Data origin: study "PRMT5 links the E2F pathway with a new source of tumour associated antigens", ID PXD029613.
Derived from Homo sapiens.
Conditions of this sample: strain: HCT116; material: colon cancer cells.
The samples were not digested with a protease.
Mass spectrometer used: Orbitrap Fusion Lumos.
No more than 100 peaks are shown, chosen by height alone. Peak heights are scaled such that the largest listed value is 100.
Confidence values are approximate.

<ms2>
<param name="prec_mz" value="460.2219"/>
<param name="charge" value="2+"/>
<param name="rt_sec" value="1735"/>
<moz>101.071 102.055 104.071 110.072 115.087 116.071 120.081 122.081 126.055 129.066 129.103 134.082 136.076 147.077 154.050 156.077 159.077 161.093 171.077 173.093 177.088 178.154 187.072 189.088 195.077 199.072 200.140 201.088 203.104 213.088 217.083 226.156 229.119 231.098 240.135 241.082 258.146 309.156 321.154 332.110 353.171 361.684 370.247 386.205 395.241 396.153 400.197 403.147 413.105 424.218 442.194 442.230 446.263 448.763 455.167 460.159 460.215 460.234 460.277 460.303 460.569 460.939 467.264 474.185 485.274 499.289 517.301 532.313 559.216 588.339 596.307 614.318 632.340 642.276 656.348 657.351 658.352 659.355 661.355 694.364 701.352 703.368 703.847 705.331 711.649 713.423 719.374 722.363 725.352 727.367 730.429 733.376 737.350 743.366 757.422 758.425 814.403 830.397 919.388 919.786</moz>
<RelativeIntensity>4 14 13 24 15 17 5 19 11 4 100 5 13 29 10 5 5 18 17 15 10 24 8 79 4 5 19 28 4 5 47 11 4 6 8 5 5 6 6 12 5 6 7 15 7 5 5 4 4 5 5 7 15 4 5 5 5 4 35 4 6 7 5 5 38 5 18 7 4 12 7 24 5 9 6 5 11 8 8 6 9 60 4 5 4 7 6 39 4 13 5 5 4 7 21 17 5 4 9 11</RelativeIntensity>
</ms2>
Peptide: SEDAAKVEA (prob. 99%)
PTMs: none | Molecular formula: C37H62N10O17 | Calculated mass: 918.4294 Da | Explained intensity: 28% | Cleavages seen: 6 of 8 | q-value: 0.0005 | Source protein: Cullin-7 (CUL7, Q14999) | Protein positions: 601-609 | Taxon: Homo sapiens | Precursor neutral mass: 918.429 Da
Assignments: 102.055: E immonium | 189.088: a2 | 199.072: b2-H2O | 201.088: y2-H2O | 217.083: b2 | 332.110: b3 | 370.247: internal-AAKV | 386.205: internal-DAAK | 403.147: b4 | 446.263: y4 | 474.185: b5 | 499.289: y5-H2O | 517.301: y5 | 588.339: y6 | 701.352: b7 | 703.368: y7 | 814.403: y8-H2O | 830.397: b8